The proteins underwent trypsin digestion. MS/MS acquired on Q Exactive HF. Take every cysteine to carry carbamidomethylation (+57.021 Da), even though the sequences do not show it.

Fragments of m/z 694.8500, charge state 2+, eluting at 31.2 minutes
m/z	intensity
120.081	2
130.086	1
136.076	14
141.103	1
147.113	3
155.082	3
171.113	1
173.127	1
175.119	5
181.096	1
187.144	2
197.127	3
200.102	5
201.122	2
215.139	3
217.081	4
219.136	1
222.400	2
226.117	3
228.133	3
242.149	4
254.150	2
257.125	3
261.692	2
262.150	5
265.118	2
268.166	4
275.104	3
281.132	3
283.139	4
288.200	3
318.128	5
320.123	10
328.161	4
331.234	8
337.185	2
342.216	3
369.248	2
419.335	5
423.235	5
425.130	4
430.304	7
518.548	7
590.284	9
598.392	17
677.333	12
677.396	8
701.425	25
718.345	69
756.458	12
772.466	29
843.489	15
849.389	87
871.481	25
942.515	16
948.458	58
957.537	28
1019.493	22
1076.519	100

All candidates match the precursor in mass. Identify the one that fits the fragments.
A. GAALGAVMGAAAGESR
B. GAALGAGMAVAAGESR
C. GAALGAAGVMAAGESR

Answer: A

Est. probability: 0.99
Peak identities: 171.11 int(LG), 175.12 y1, 200.10 b3, 217.08 int(ES), 228.13 int(GAV), 242.15 int(ALG), 262.15 y2, 423.24 b6-18, 590.28 y6, 718.35 y8, 849.39 y9, 948.46 y10, 1019.49 y11, 1076.52 y12